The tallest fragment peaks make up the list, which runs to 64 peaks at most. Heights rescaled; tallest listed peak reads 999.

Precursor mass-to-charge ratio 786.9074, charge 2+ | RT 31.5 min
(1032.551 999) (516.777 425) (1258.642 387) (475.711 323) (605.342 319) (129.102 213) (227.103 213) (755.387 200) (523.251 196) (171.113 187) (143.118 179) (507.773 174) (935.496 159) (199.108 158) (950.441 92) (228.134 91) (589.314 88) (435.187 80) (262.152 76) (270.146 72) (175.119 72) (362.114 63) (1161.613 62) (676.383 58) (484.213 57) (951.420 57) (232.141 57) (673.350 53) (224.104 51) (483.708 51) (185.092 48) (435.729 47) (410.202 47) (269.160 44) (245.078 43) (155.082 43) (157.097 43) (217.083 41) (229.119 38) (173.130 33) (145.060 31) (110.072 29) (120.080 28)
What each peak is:
175.119  y_1
232.141  y_2
605.342  y_5
676.383  y_6
935.496  y_9
1032.551  y_10
516.777  y_10^2
1258.642  y_12
673.350  y_13^2
171.113  b_2
228.134  b_3
507.773  y_10-H2O^2
523.251  b_6-H2O
143.118  a_2
145.060  int GS
155.082  int PG
157.097  int SP-CO
185.092  int SP
199.108  int PE-CO
227.103  int PE
270.146  int TAP
Interpretation: GLGSPEPGTTAPYLGR, probability 0.99
Mods: none
Molecular formula: C69H109N19O23
Precursor error: +3.7 ppm
Intensity explained: 69%
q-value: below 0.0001
Measured neutral mass: 1571.800 Da
Order not shown by the fragments: G1-L2, P5-E6, G8-T10, P12-L14

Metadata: Species: Mus musculus. Experimental condition: strain: GAN-KP gastric cancer cells; material: extracellular vesicles from conditioned medium. Proteolytic enzyme: trypsin. The instrument was Q Exactive.